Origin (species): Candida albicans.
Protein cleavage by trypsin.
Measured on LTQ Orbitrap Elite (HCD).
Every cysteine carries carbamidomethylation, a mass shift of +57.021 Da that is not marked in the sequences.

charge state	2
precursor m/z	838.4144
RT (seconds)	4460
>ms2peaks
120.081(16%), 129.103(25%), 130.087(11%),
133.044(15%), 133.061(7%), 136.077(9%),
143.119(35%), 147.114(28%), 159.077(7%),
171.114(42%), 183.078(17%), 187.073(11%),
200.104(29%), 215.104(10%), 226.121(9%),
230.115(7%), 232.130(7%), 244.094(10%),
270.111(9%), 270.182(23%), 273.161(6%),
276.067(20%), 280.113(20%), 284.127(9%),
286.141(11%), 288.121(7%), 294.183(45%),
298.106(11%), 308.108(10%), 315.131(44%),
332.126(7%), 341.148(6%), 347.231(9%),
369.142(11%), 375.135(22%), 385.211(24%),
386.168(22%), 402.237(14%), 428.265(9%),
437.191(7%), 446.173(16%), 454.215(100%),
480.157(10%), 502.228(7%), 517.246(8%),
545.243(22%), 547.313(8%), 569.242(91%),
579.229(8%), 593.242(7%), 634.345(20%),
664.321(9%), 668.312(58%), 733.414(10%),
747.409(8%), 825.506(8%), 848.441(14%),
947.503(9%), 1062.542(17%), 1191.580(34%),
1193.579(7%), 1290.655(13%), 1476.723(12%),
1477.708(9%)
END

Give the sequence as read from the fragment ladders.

Precursor (2+) at m/z 838.4144: neutral mass 1674.814 Da.

Reading the y ions from the C-terminus, with water plus a proton (19.018) as the start:
y1 147.114: +128.096 = K
y3 347.231: +200.117 = a gap that may be L/I + S, or T + V (this step gives no order)
y5 547.313: +200.082 = a gap that may be A + E (this step gives no order)
y6 634.345: +87.032 = S
y7 733.414: +99.069 = V
y8 848.441: +115.027 = D
y9 947.503: +99.062 = V
y10 1062.542: +115.039 = D
y11 1191.580: +129.038 = E
y12 1290.655: +99.075 = V
y? 1476.723: +186.068 = a gap that may be W, or A + D, or E + G (this step gives no order)
MH+ - last y ion: 199.10 = a gap that may be A + Q (this step gives no order)

Take a proton (1.007) as the start and read the b series from the N-terminus:
b2 200.104: +199.097 = a gap that may be A + Q (this step gives no order)
b3 315.131: +115.027 = D
b4 386.168: +71.037 = A

From these steps alone: [199.097]DAVEDVDVS[200.082][200.117]K.

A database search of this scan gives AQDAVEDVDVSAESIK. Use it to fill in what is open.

- AQ: calculated 199.096, observed 199.097
- AE: calculated 200.080, observed 200.082
- SI: calculated 200.116, observed 200.117
Peptide mass: 1674.795 Da (calculated).

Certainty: good
Marked peaks:
129.103  y1-H2O+
130.087  y1-NH3+
147.114  y1+
183.078  b2-NH3+
200.104  b2+
270.111  internal SAE-H2O
286.141  internal DAV
288.121  internal SAE
298.106  b3-NH3+
315.131  b3+
347.231  y3+
369.142  b4-NH3+
386.168  b4+
547.313  y5+
634.345  y6+
733.414  y7+
848.441  y8+
947.503  y9+
1062.542  y10+
1191.580  y11+
1290.655  y12+
1476.723  y14+